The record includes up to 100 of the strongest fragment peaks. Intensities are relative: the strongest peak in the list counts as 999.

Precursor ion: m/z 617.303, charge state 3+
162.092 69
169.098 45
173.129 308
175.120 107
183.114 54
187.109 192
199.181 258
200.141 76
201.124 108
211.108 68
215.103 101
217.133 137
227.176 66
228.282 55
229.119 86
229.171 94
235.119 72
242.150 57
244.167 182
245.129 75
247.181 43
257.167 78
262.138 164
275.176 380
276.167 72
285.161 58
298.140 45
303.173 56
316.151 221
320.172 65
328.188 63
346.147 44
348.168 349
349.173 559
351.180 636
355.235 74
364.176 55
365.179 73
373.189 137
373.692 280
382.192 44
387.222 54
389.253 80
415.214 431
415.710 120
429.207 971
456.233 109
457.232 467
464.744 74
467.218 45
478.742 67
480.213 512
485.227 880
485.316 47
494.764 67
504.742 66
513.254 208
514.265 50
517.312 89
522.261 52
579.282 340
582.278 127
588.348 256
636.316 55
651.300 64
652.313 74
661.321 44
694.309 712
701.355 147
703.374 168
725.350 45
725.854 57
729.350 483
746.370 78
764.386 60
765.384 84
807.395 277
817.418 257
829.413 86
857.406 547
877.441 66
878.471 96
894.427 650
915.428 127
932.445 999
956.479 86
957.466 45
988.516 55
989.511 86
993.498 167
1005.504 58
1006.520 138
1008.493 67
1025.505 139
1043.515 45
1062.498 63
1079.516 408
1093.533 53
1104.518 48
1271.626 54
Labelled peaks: no ion series assigned
Peptide call: unassigned

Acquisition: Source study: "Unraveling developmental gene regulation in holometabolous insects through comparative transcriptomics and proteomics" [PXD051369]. Organism(s): Bombyx mori. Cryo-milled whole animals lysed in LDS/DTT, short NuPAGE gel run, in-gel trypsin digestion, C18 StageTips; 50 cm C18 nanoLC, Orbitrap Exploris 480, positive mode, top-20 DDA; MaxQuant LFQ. The sample: material: whole animal; time: pupa, day 3 post-pupation; stage: pupa. Proteins were subjected to digestion with trypsin. The peptide ions were fragmented by HCD; the mass spectrometer was Orbitrap Exploris 480.